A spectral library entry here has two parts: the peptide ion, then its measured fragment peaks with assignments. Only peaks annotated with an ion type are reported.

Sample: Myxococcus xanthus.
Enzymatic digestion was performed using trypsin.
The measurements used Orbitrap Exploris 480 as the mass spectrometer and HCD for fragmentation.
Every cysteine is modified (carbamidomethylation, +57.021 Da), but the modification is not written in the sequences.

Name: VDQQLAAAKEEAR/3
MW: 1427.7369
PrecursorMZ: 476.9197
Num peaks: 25
313.189 284 internal QLA
316.675 60 y5 2+
352.194 96 y6 2+
372.151 223 internal DQQ
375.195 102 y3
387.710 225 y7 2+
423.230 352 y8 2+
479.770 271 y9 2+
485.234 51 internal DQQL
504.242 215 y4
534.797 129 y10-H2O 2+
535.287 324 y10-NH3 2+
543.799 203 y10 2+
592.296 49 b11 2+
598.822 323 y11-H2O 2+
599.318 763 y11-NH3 2+
607.829 254 y11 2+
632.335 180 y5
656.829 155 y12-NH3 2+
665.342 999 y12 2+
703.371 258 y6
774.410 371 y7
845.448 540 y8
958.534 288 y9
1086.590 83 y10
Match confidence: very strong

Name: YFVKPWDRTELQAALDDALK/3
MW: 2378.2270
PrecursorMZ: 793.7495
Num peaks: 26
260.199 53 y2
283.143 371 a2
311.137 558 b2
331.236 101 y3
410.206 121 b3
446.259 59 y4
543.287 79 y5-H2O
657.349 131 y6-NH3
713.386 56 y13-H2O 2+
739.391 86 y19 3+
745.402 47 y7
782.398 105 b12 2+
788.082 87 p-NH3 3+
853.436 73 b14 2+
912.469 80 y16-H2O 2+
921.473 999 y16 2+
927.474 63 y9-NH3
944.505 69 y9
967.496 70 b16 2+
985.520 215 y17 2+
1026.522 86 y18-NH3 2+
1035.060 193 y18 2+
1057.578 68 y10
1060.534 85 b18 2+
1075.550 67 b8-NH3
1076.545 72 b8-NH3 13C
Match confidence: very strong

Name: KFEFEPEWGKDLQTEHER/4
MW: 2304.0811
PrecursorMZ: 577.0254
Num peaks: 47
276.171 137 b2
277.118 529 y4-NH3 2+
304.163 203 y2
336.159 121 y5 2+
387.204 111 b3-H2O
388.193 87 b3-NH3
405.212 205 b3
406.164 89 internal EFE
424.189 101 y3-NH3
441.221 574 y3
466.897 257 y11 3+
485.274 172 internal KDLQ
487.228 82 internal WGKD
514.238 182 y8 2+
542.269 611 y13 3+
552.281 302 b4
569.283 110 y9-H2O 2+
570.257 244 y4
572.529 172 p-H2O 4+
572.775 497 p-NH3 4+
573.023 545 p-NH3 4+ 13C
579.282 105 b14 3+
598.293 150 y10-NH3 2+
606.803 821 y10 2+
653.330 114 a5
664.299 174 b5-NH3
671.310 670 y5
681.322 865 b5
690.844 101 y11-H2O 2+
691.333 201 y11-NH3 2+
697.335 91 b11 2+
699.842 985 y11 2+
726.343 115 y17 3+
755.360 129 y12-H2O 2+
755.858 147 y12-NH3 2+
764.368 313 y12 2+
799.373 204 y6
803.893 85 y13-H2O 2+
804.382 128 y13-NH3 2+
812.889 999 y13 2+
868.415 142 b14 2+
907.421 475 b7
912.462 231 y7
950.949 154 y15 2+
1006.464 95 y16-H2O 2+
1027.485 245 y8
1212.607 98 y10
Match confidence: very strong

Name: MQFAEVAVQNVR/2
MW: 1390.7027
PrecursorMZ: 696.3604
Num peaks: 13
260.106 776 b2
348.160 81 internal FAE
388.234 69 y3
407.174 267 b3
516.297 148 y4
607.263 66 b5
615.360 251 y5
621.839 69 y11-H2O 2+
686.397 567 y6
785.464 412 y7
914.513 494 y8
985.544 553 y9
1132.612 999 y10
Match confidence: very strong